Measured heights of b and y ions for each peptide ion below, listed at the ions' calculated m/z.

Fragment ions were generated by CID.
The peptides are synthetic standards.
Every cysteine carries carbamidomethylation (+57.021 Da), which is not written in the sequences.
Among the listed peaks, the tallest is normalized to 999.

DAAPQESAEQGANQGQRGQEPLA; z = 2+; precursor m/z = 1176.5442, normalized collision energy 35
355.161	20	b4
429.234	20	y4
612.262	20	b6
614.314	20	y6
699.294	10	b7
770.332	150	b8
869.891	20	b17^2
898.474	230	y8
899.374	70	b9
935.438	10	y18^2
955.496	160	y9
962.431	50	b19^2
1027.433	549	b10
1047.994	999	y20^2
1075.478	20	b21^2
1083.554	310	y10
1084.454	50	b11
1119.031	50	y22^2
1132.020	310	b22^2
1155.491	60	b12
1197.597	130	y11
1268.634	50	y12
1269.534	50	b13
1325.656	210	y13
1397.593	60	b14
1453.714	90	y14
1454.614	50	b15
1582.673	110	b16
1653.794	30	y16
1738.774	60	b17
1740.826	60	y17
1795.795	20	b18
1869.869	20	y18
1923.854	80	b19

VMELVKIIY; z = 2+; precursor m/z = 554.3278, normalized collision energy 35
182.081	300	y1
231.116	160	b2
295.165	150	y2
350.707	10	b6^2
360.159	140	b3
407.249	50	b7^2
408.249	30	y3
439.273	40	y7^2
463.791	250	b8^2
473.243	180	b4
504.794	100	y8^2
536.344	649	y4
572.311	170	b5
635.413	210	y5
700.406	40	b6
748.497	190	y6
813.490	370	b7
877.539	490	y7
926.574	999	b8
1008.580	20	y8

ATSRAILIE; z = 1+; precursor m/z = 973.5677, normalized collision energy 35
416.225	100	b4
487.262	30	b5
600.346	80	b6
713.430	390	b7
714.451	60	y6
801.483	70	y7
826.515	999	b8
902.531	10	y8

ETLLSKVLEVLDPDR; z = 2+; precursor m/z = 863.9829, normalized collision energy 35
344.182	30	b3
386.234	10	b7^2
387.199	939	y3
442.776	10	b8^2
457.266	50	b4
502.226	200	y4
544.298	40	b5
592.338	20	y10^2
613.374	10	b11^2
615.310	160	y5
635.854	50	y11^2
670.887	40	b12^2
672.393	70	b6
692.396	70	y12^2
714.378	340	y6
719.414	30	b13^2
748.938	90	y13^2
771.461	260	b7
776.927	20	b14^2
799.462	170	y14^2
843.421	330	y7
884.545	140	b8
956.505	689	y8
1013.588	170	b9
1055.573	589	y9
1112.656	160	b10
1183.668	210	y10
1225.740	300	b11
1270.700	380	y11
1340.767	999	b12
1383.784	70	y12
1496.868	10	y13
1552.847	100	b14

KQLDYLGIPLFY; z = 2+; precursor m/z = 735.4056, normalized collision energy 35
329.150	160	y2
485.272	20	b4
539.286	869	y4
571.334	20	b10^2
644.869	290	b11^2
648.335	40	b5
652.370	20	y5
709.392	50	y6
761.419	100	b6
818.441	20	b7
822.476	30	y7
931.525	999	b8
985.539	20	y8
1141.662	140	b10
1288.730	10	b11

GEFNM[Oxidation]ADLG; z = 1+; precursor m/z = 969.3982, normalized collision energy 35
448.183	20	b4
522.223	20	y5
595.218	70	b5
636.266	30	y6
666.255	50	b6
781.282	190	b7
783.334	60	y7
894.366	999	b8

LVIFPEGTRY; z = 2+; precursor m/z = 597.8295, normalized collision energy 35
182.081	20	y1
213.160	200	b2
326.244	230	b3
338.182	20	y2
361.677	230	y6^2
435.211	120	y7^2
439.230	10	y3
473.312	210	b4
491.753	100	y8^2
496.251	50	y4
507.293	180	b9^2
541.287	30	y9^2
570.365	70	b5
625.294	30	y5
699.408	10	b6
722.347	999	y6
869.415	380	y7
982.499	330	y8
1013.578	20	b9

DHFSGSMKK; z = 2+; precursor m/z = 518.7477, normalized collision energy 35
253.093	290	b2
275.208	20	y2
381.647	40	b7^2
400.162	160	b3
406.248	30	y3
445.695	50	b8^2
461.234	999	y8^2
487.194	170	b4
493.280	30	y4
544.215	10	b5
550.302	50	y5
631.247	20	b6
637.334	240	y6
762.288	50	b7
784.402	460	y7
890.383	190	b8

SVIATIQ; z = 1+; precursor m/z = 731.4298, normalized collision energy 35
260.160	29	y2
361.208	114	y3
371.229	57	b4
432.245	143	y4
472.277	314	b5
545.329	228	y5
585.361	999	b6

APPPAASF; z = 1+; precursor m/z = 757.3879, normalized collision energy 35
266.150	20	b3
363.203	50	b4
434.240	70	b5
492.245	20	y5
505.277	200	b6
589.298	999	y6
592.309	110	b7
686.351	150	y7